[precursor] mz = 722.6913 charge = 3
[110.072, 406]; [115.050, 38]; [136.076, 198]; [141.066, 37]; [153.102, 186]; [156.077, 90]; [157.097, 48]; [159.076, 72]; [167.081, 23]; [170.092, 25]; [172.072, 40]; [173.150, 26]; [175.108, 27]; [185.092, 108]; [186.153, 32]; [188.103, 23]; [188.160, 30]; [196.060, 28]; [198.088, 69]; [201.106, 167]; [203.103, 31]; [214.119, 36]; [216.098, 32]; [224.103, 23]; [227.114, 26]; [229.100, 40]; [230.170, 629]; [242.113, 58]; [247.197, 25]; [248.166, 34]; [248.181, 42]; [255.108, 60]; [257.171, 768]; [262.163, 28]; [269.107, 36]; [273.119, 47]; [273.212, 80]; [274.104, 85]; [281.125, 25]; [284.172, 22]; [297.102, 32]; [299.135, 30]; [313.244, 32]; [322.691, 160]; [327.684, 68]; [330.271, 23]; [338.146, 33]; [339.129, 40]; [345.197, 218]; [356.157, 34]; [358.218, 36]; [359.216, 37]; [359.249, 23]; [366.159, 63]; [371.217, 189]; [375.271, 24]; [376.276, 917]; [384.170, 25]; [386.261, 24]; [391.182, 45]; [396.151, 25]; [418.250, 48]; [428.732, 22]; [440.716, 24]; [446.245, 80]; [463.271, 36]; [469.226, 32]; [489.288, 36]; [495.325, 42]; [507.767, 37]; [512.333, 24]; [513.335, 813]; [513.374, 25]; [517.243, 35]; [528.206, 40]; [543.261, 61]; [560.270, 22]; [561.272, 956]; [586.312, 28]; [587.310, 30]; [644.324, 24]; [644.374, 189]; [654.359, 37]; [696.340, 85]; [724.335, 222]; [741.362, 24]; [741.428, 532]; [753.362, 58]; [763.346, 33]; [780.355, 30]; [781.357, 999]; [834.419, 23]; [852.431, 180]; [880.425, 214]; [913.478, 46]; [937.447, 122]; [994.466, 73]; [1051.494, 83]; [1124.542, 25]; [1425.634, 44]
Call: [TMT6plex]-DTDYGVGGGTTGDPMHK[TMT6plex] [very strong]
Matched intensity: 83% | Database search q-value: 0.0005 | Protein match: Uncharacterized protein (KIW84_064889, A0A9D4WDY2) | Position in protein: 154-170 | Taxon: Pisum sativum | Observed mass: 2165.052 Da | Order not fixed by the main ion series: none
Annotated peaks: 376.276: y1 | 513.335: y2 | 257.171: y2++ | 644.374: y3 | 322.691: y3++ | 741.428: y4 | 371.217: y4++ | 428.732: y5++ | 913.478: y6 | 507.767: y7++ | 345.197: b1 | 446.245: b2 | 561.272: b3 | 724.335: b4 | 781.357: b5 | 880.425: b6 | 937.447: b7 | 994.466: b8 | 1051.494: b9 | 1425.634: b13 | 359.249: y1-NH3 | 495.325: y2-H2O | 543.261: b3-H2O | 763.346: b5-H2O | 418.250: a2 | 696.340: a4 | 753.362: a5 | 852.431: a6 | 115.050: GG internal | 141.066: GT-H2O internal | 157.097: GV internal | 159.076: GT internal | 172.072: GGG internal | 175.108: TT-CO internal | 185.092: TT-H2O internal | 198.088: GGT-H2O internal | 201.106: PM-CO internal | 203.103: TT internal | 214.119: GVG internal | 216.098: GGT internal | 229.100: PM internal | 269.107: MH internal | 273.119: GGGT internal | 274.104: TGD internal | 366.159: PMH internal | 110.072: imm H | 136.076: imm Y | 230.170: tag ion

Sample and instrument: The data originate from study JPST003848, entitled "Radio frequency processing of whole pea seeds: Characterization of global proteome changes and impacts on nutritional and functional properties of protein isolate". The sample was obtained from Lathyrus oleraceus subsp. oleraceus. Proteins were cut into peptides with trypsin. Fragment spectra were generated by HCD and measured on Q Exactive.